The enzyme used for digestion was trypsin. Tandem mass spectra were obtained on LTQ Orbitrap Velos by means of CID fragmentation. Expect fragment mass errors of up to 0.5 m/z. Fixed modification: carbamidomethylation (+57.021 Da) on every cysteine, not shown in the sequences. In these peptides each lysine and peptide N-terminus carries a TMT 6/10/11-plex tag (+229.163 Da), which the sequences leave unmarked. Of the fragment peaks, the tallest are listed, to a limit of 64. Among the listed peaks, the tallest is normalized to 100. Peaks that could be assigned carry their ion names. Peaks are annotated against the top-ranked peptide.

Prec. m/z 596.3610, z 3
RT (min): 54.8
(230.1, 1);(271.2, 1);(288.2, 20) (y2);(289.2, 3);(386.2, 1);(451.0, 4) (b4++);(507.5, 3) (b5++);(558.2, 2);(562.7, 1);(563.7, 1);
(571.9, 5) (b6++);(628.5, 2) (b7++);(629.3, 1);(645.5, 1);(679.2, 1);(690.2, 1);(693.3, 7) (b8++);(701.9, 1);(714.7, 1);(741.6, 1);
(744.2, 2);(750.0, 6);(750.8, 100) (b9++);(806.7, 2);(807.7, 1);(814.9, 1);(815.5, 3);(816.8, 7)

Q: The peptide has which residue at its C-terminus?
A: Arginine (R)

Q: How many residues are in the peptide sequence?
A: 11 residues long.

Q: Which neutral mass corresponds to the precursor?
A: M = (m/z − 1.00728) × 3 = 1786.061 Da.

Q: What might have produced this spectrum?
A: ALKELELEDLR (99%)

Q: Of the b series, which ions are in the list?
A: b4, b5, b6, b7, b8 and b9.